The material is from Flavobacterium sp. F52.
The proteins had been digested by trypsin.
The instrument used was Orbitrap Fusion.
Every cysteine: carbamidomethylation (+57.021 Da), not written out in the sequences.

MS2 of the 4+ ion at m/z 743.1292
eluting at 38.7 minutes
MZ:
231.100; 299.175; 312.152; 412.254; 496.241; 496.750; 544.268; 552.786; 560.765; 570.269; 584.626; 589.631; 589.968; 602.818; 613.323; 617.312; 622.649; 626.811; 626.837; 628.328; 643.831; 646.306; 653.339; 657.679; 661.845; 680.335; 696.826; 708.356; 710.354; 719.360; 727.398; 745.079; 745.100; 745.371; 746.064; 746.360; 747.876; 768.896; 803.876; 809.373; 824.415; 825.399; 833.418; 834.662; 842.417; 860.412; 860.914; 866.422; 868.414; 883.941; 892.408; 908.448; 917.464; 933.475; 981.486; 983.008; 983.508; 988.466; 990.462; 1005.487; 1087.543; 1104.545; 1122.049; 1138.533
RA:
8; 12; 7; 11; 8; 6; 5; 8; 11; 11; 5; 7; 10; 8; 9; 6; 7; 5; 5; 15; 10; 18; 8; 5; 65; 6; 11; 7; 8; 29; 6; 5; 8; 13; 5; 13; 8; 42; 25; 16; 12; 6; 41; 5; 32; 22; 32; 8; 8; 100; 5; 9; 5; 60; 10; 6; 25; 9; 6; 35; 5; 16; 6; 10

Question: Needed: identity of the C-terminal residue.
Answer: Lysine (K).

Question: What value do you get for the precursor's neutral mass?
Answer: That works out to 2968.488 Da: (m/z − 1.00728) × 4.

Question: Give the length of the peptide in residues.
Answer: 26 residues in total.

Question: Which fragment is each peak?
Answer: y10++ at 613.32; y11++ at 661.85; y12++ at 719.36; y13++ at 768.90; y14++ at 833.42; y15++ at 883.94; y15+++ at 589.63; y16++ at 933.48; y16+++ at 622.65; y17++ at 983.01; y19++ at 1122.05; y21+++ at 824.42; b3 at 299.18; b4 at 412.25; b6 at 628.33; b7 at 727.40; b8 at 842.42; b9 at 1005.49; b10 at 1104.55; y11-NH3++ at 653.34; y12-H2O++ at 710.35; b8-NH3 at 825.40; b9-NH3 at 988.47; int. VDP at 312.15; y15+++ iso1 at 589.97

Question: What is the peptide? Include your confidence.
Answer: IANLSEVDYVVTEVDPSDEKLQSYKK (prob. 0.99)

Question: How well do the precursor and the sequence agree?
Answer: The theoretical m/z is 743.1302, which gives an error of -1.4 ppm.

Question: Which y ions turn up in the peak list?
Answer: y10, y11, y12, y13, y14, y15, y16, y17, y19 and y21.

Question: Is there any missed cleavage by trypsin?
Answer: 2 found, after K20 and K25.